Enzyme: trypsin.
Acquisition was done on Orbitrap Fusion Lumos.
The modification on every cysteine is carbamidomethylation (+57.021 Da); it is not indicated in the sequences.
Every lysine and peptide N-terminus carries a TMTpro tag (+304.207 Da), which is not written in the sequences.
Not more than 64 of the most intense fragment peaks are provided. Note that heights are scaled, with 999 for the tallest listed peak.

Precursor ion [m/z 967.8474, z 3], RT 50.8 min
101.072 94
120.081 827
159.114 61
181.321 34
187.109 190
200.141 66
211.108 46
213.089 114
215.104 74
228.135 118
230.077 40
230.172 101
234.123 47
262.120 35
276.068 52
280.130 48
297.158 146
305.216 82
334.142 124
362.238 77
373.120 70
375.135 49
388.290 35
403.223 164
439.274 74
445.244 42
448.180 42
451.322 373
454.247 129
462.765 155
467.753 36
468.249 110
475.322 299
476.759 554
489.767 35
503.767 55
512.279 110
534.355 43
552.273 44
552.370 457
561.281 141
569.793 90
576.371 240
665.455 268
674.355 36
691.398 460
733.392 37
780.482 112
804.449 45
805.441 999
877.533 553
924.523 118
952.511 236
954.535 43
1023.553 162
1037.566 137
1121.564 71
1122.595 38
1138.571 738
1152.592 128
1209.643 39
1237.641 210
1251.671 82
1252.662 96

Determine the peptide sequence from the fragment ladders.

A precursor at m/z 967.8474 with charge 3+ means a neutral mass of 2900.520 Da.

y series, C-terminal residue first, counted from water plus a proton (19.018):
y1 451.322: +432.304 = K(+304.21)
y2 552.370: +101.048 = T
y3 665.455: +113.085 = L/I
y4 780.482: +115.027 = D
y5 877.533: +97.051 = P
y6 1037.566: +160.033 = C(+57.02)
y7 1152.592: +115.026 = D
y8 1251.671: +99.079 = V
Delta (MH+ - last y): 1649.86 = a gap (residues unknown)

b-ion series, N-terminus onward, starting at 1.007 (a proton):
b1 362.238: +361.231 = G with the terminal +304.21
b2 475.322: +113.084 = L/I
b3 576.371: +101.049 = T
b4 691.398: +115.027 = D
b5 805.441: +114.043 = N
b6 952.511: +147.070 = F
b7 1023.553: +71.042 = A
b8 1138.571: +115.018 = D
b9 1237.641: +99.070 = V

From b 1237.641, y 1251.671 and the neutral mass: 413.22 = a gap (residues unknown)

Sequence with mass gaps: GLTDNFADV<gap 413.22>VDCPDLTK. Any L could be I.

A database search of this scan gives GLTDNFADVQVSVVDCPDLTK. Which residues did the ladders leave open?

QVSV weighs 413.227, for the gap of 413.22.
The whole peptide comes to 2900.509 Da, against 2900.520 measured.

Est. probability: 99%
Fragment assignments: y1+ (451.32), y2+ (552.37), y3+ (665.46), y4+ (780.48), y5+ (877.53), y5++ (439.27), y6+ (1037.57), y7+ (1152.59), y8+ (1251.67), b1+ (362.24), b2+ (475.32), b3+ (576.37), b4+ (691.40), b5+ (805.44), b6+ (952.51), b7+ (1023.55), b8+ (1138.57), b9+ (1237.64), y2-H2O+ (534.36), a9+ (1209.64), internal VS-CO (159.11), internal VS (187.11), internal VQ-CO (200.14), internal PD (213.09), internal DV (215.10), internal VQ (228.14), internal DN (230.08), internal NF-CO (234.12), internal NF (262.12), internal DC (276.07), internal FAD (334.14), internal DCP (373.12), internal VDC (375.14), imm. Q (101.07), imm. F (120.08), intact tag (305.22)